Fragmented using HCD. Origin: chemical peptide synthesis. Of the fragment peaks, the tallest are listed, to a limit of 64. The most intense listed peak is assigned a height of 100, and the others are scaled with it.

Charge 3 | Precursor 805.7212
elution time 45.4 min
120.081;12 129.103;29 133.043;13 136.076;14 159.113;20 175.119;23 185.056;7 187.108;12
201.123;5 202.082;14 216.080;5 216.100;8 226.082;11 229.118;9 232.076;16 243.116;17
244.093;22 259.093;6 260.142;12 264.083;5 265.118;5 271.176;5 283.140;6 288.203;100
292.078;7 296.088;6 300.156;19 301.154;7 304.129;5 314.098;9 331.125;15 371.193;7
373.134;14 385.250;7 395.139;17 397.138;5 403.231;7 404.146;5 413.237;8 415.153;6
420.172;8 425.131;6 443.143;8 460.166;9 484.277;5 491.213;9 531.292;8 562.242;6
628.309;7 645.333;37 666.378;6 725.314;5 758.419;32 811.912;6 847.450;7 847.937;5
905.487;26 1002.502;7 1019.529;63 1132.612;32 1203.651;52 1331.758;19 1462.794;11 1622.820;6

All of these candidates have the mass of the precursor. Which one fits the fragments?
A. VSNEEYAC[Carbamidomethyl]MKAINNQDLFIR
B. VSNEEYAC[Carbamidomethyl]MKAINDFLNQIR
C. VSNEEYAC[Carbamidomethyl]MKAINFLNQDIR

Select C (VSNEEYAC[Carbamidomethyl]MKAINFLNQDIR).

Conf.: very strong, 99%
Peak labels:
175.119: y1+
288.203: y2+
403.231: y3+
531.292: y4+
645.333: y5+
758.419: y6+
905.487: y7+
1019.529: y8+
1132.612: y9+
1203.651: y10+
1331.758: y11+
666.378: y11++
1462.794: y12+
1622.820: y13+
811.912: y13++
187.108: b2+
301.154: b3+
271.176: y2-NH3+
628.309: y5-NH3+
1002.502: y8-NH3+
283.140: b3-H2O+
159.113: a2+
201.123: DI-CO internal
202.082: SN internal
216.100: NE-CO internal
226.082: NE-H2O internal
229.118: DI internal
232.076: AC[Carbamidomethyl] internal
244.093: NE internal
259.093: EE internal
260.142: MK internal
264.083: C[Carbamidomethyl]M-CO internal
292.078: C[Carbamidomethyl]M internal
331.125: SNE internal
373.134: NEE internal
395.139: YAC[Carbamidomethyl] internal
420.172: C[Carbamidomethyl]MK internal
460.166: SNEE internal
491.213: AC[Carbamidomethyl]MK internal
120.081: immonium F
133.043: immonium C(cam)
136.076: immonium Y